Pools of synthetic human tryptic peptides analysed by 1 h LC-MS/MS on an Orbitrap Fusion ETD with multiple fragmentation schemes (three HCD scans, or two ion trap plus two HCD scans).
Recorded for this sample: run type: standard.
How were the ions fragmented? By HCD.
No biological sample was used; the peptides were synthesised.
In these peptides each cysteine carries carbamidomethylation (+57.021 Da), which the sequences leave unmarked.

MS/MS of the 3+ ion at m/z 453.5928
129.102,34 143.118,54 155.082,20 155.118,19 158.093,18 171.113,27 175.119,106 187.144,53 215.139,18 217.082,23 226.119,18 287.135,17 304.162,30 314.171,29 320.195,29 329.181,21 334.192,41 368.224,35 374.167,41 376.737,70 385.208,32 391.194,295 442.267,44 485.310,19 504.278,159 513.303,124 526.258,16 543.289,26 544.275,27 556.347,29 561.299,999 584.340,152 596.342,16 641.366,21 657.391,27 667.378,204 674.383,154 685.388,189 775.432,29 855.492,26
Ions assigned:
143.118 internal LG-CO
158.093 y1-NH3
171.113 internal LG
175.119 y1
187.144 internal TL-CO
215.139 internal TL
217.082 internal SE
287.135 y2-NH3
304.162 y2
314.171 internal AEL
329.181 b3
334.192 b7-H2O(2+)
374.167 y3-NH3
385.208 internal AELA
391.194 y3
442.267 b4
485.310 a5
504.278 y4
513.303 b5
543.289 y5-H2O
544.275 y5-NH3
556.347 a6
561.299 y5
584.340 b6
657.391 a7
667.378 b7-H2O
674.383 y6
685.388 b7
775.432 y7
855.492 b9
What it could be:
- KAELAATLGLSER | almost certain
Modifications: none | Chemical formula: C58H103N17O20 | Error: +0.0 ppm | Explained intensity: 92% | Observed mass: 1357.757 Da | Residues the ladder does not order: K1-E3